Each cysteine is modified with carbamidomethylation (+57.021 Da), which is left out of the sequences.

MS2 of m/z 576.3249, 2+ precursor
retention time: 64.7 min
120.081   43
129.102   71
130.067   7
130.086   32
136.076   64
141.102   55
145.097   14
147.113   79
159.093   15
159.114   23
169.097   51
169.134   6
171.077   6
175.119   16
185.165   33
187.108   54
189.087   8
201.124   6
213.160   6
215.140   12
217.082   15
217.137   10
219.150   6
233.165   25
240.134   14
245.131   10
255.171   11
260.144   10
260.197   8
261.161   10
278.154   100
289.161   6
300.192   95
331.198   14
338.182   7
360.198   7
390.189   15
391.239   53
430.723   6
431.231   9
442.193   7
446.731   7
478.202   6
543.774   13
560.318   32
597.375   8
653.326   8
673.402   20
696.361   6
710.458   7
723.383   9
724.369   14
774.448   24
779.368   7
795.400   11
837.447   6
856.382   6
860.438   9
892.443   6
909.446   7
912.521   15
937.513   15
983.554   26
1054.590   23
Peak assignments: y1-H2O+ at 129.10 | y1-NH3+ at 130.09 | a2+ at 141.10 | y1+ at 147.11 | b2+ at 169.10 | b3+ at 240.13 | y2+ at 260.20 | int. ISH at 338.18 | b8++ at 390.19 | b5+ at 442.19 | b9++ at 446.73 | y5+ at 597.38 | y6+ at 710.46 | b8+ at 779.37 | y8+ at 912.52 | y9+ at 983.55 | y10+ at 1054.59
First choice: PAASDISHLIK
Conf.: very high
Modified residues: none | Molecular formula: C51H86N14O16 | Calculated monoisotopic mass: 1150.6346 Da | Intensity explained: 32% | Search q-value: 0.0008

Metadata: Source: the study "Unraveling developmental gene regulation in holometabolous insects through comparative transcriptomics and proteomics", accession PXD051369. The sample was taken from Bombyx mori. The sample: material: whole animal; time: egg, freshly laid (white); stage: egg. Proteins were cut into peptides with trypsin. Fragmentation was carried out by HCD, with Orbitrap Exploris 480 as the instrument.